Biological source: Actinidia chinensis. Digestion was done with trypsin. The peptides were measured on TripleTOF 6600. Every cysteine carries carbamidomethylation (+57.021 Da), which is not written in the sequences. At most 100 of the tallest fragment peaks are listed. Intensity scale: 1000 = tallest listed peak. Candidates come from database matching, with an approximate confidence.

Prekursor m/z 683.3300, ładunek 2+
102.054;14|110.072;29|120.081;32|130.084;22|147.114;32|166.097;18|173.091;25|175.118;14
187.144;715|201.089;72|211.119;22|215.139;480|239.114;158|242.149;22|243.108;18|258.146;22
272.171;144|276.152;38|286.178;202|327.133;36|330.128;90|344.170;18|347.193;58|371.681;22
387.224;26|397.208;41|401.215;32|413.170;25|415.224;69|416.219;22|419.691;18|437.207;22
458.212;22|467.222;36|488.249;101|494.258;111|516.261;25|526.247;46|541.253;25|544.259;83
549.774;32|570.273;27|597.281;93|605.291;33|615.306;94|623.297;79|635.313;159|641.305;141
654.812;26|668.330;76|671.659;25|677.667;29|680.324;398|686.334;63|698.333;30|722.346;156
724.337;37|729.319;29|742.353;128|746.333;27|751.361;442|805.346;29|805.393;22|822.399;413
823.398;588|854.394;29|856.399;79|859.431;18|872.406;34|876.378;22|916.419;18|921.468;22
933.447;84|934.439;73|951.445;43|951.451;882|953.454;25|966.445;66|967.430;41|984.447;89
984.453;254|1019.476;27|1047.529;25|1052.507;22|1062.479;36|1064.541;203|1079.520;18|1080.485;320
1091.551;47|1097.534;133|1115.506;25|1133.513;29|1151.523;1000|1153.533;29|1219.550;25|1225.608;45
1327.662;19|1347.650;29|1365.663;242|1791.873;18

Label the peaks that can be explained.
147.114  y1 +K
276.152  y2 +E
347.193  y3 +A
494.258  y4 +F
623.297  y5 +E
680.324  y6 +G
751.361  y7 +A
822.399  y8 +A
951.445  y9 +E
1080.485  y10 +E
1151.523  y11 +A
215.139  b2 +TL
286.178  b3 +A
415.224  b4 +E
544.259  b5 +E
615.306  b6 +A
686.334  b7 +A
872.406  b9 +GE
1019.476  b10 +F
1219.550  b12 +AE
130.084  y1-NH3
258.146  y2-H2O
605.291  y5-H2O
933.447  y9-H2O
467.222  y9-H2O²⁺
1062.479  y10-H2O
1133.513  y11-H2O
397.208  b4-H2O
526.247  b5-H2O
597.281  b6-H2O
668.330  b7-H2O
854.394  b9-H2O
187.144  a2
387.224  a4
1365.663  prec
173.091  int(AE-CO)
201.089  int(AE)
330.128  int(AEE)
102.054  imm. E
120.081  imm. F

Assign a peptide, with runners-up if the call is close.
1. TLAEEAAGEFAEK (confidence 99%)